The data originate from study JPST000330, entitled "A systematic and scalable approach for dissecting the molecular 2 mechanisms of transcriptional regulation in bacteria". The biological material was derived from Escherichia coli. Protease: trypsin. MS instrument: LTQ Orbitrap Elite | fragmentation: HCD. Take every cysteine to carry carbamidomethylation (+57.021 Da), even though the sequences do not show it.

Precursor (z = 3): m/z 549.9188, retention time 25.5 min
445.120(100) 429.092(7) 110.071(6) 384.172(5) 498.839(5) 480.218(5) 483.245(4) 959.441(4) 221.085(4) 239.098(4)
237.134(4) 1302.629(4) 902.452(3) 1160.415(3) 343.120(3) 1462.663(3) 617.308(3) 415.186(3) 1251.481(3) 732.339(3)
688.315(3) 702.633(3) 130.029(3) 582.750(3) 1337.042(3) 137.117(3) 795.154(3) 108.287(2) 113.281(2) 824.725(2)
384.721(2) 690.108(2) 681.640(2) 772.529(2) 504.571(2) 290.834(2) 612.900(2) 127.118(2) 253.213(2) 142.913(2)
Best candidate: HVM[Oxidation]VSTGTSDADFEK[Label:13C(6)15N(2)] [80%]
Observed mass: 1646.735 Da
What each peak is:
- 110.071: imm. H
- 384.172: b(3)
- 480.218: y(9)-H2O²⁺
- 483.245: b(4)
- 959.441: y(9)-H2O
- 237.134: b(2)
- 617.308: y(5)
- 732.339: y(6)
- 137.117: y(1)-H2O